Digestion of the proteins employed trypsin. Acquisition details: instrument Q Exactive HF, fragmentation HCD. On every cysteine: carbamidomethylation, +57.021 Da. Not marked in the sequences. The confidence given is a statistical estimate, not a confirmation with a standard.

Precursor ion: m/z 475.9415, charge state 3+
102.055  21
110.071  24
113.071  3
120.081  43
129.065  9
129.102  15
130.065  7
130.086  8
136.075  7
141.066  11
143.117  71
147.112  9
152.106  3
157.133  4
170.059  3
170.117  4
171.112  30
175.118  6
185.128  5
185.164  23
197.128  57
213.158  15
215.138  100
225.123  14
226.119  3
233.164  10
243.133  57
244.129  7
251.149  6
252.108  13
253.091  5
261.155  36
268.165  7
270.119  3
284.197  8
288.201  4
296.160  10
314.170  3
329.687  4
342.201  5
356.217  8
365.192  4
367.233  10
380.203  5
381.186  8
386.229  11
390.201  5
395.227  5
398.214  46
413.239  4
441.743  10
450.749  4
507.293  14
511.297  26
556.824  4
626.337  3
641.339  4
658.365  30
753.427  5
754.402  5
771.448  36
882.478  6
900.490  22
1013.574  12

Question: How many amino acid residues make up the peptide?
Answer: The peptide has 12 residues.

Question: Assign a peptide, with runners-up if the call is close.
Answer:
1. ELAVLELFLHNK (prob. 99%)

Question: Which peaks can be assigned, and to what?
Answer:
102.055: a1
110.071: immonium H
120.081: immonium F
129.102: y1-H2O
130.086: y1-NH3
143.117: AV-CO internal
147.112: y1
157.133: LA-CO internal
171.112: AV internal
185.128: LA internal
185.164: VL-CO internal
213.158: VL internal
215.138: a2
225.123: b2-H2O
243.133: b2
244.129: y2-NH3
251.149: LH internal
252.108: HN internal
261.155: y2
284.197: LAV internal
296.160: b3-H2O
314.170: b3
329.687: y5 2+
342.201: VLE internal
356.217: LEL internal
365.192: LHN internal
380.203: y3-H2O
381.186: y3-NH3
386.229: y6 2+
390.201: ELF internal
395.227: b4-H2O
398.214: y3
413.239: b4
441.743: y7-H2O 2+
450.749: y7 2+
507.293: y8 2+
511.297: y4
556.824: y9 2+
641.339: y5-NH3
658.365: y5
771.448: y6
882.478: y7-H2O
900.490: y7
1013.574: y8

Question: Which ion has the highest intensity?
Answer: The identity of the m/z 215.138 peak is a2: the first 2 residues (EL), charge 1+, minus CO.

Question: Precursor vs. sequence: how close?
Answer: The error is -0.1 ppm, given a calculated m/z of 475.9415.